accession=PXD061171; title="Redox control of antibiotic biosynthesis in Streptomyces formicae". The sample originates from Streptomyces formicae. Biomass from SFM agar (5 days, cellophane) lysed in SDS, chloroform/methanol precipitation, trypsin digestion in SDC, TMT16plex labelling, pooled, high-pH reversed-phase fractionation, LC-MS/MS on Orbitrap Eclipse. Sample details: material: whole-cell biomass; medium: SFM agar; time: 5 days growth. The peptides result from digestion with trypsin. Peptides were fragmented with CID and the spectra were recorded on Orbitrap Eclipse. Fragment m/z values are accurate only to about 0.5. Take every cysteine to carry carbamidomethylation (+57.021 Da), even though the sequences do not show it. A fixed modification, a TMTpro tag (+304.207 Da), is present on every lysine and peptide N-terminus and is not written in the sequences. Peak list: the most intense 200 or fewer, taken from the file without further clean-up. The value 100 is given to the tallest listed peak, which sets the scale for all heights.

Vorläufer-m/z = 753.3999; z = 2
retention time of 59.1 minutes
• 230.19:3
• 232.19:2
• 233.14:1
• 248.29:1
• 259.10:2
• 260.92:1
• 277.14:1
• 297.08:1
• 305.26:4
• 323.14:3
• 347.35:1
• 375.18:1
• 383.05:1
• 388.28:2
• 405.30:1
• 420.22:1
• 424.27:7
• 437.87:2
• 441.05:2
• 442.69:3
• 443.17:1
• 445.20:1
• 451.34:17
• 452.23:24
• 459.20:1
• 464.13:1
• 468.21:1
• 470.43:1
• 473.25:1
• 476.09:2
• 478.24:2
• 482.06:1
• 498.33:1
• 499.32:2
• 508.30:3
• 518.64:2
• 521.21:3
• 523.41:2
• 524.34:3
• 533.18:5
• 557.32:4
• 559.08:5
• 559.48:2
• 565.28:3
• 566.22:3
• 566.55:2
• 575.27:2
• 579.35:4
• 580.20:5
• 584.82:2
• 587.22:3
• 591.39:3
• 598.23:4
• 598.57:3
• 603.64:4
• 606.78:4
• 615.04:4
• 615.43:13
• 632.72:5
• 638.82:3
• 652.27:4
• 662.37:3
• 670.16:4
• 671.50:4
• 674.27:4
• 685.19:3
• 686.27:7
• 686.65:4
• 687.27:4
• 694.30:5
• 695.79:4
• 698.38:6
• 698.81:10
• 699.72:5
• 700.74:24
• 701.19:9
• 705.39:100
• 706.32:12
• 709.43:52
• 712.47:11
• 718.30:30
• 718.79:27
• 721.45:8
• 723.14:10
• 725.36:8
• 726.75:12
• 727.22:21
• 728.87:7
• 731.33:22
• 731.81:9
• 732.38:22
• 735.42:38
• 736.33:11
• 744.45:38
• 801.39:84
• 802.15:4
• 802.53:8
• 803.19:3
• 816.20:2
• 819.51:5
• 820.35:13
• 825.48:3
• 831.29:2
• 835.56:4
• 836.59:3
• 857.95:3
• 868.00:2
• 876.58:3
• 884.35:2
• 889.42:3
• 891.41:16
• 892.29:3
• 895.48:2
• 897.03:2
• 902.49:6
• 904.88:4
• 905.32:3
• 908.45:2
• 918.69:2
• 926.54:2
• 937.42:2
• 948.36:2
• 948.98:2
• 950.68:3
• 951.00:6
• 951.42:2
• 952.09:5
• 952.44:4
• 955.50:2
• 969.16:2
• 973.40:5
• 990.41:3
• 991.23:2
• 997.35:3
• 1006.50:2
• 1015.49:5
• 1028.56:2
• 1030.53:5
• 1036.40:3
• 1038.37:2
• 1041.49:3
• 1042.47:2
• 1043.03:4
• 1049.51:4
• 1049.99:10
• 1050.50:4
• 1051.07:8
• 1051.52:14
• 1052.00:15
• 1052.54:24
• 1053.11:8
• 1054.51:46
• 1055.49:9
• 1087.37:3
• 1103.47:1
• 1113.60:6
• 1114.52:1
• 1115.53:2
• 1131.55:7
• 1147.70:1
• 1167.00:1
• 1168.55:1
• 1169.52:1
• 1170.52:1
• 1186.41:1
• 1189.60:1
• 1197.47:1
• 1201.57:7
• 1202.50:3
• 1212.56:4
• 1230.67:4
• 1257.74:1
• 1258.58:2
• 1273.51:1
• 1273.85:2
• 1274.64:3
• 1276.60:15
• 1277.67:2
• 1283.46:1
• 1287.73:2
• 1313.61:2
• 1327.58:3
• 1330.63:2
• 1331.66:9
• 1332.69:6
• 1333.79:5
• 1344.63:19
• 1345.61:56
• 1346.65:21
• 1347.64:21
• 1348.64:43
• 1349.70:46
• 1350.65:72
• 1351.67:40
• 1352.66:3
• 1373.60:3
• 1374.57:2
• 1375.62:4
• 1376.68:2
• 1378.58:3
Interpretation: FYADTAGTVTR (confidence 99%)
Modified residues: only the fixed ones
Chemical formula: C61[13C]7H105N15[15N]2O21
Calculated mass: 1504.7846 Da
Error: +0.4 ppm
Share of listed intensity explained: 28%
Backbone bonds with an ion: 10 of 10
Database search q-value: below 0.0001
Source protein: TldD family protein, Actinobacterial subgroup (KY5_1721, A0A291Q4W2)
Taxon: Streptomyces formicae
Observed mass: 1504.785 Da
Stretches of unproven order: none
Assignments: 705.39 = y7, 801.39 = b4, 1054.51 = y10, 744.45 = precursor-18(2+), 452.23 = b1, 891.41 = y9, 820.35 = y8, 615.43 = b2, 706.32 = y7 iso1, 1055.49 = y10 iso1, 1331.66 = b10, 686.27 = b3, 424.27 = a1, 1131.55 = b8, 1113.60 = b8-18, 902.49 = b5, 1332.69 = b10 iso1, 1030.53 = b7, 973.40 = b6, 1212.56 = b9-18, 1230.67 = b9, 892.29 = y9 iso1, 259.10 = y2-17, 955.50 = b6-18, 1114.52 = b8-18 iso1